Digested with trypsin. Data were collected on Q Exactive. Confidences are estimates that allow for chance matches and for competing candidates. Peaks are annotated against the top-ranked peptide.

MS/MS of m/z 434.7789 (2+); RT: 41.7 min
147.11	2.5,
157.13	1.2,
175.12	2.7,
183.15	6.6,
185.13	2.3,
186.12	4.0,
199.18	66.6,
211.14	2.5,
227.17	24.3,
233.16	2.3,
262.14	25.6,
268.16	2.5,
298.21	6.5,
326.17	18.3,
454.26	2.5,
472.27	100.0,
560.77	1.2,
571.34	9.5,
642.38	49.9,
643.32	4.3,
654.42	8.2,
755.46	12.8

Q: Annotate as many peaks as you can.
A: 147.11 (y(1)), 262.14 (y(2)), 472.27 (y(4)), 571.34 (y(5)), 642.38 (y(6)), 755.46 (y(7)), 227.17 (b(2)), 298.21 (b(3)), 454.26 (y(4)-H2O), 199.18 (a(2)), 157.13 (int. LA-CO), 183.15 (int. PI-CO), 185.13 (int. LA), 211.14 (int. PI), 268.16 (int. AVP), 326.17 (int. PID)

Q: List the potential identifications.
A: LLAVPIDK
ID confidence: firm, 99%
Next best: none close

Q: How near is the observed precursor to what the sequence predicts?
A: The theoretical value, m/z 434.7788, yields a relative error of +0.3 ppm.

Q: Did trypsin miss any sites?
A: No.

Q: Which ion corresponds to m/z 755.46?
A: The identity of the m/z 755.46 peak is y(7): the last 7 residues (LAVPIDK), charge 1+.

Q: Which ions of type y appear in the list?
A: y1, y2, y4, y5, y6 and y7.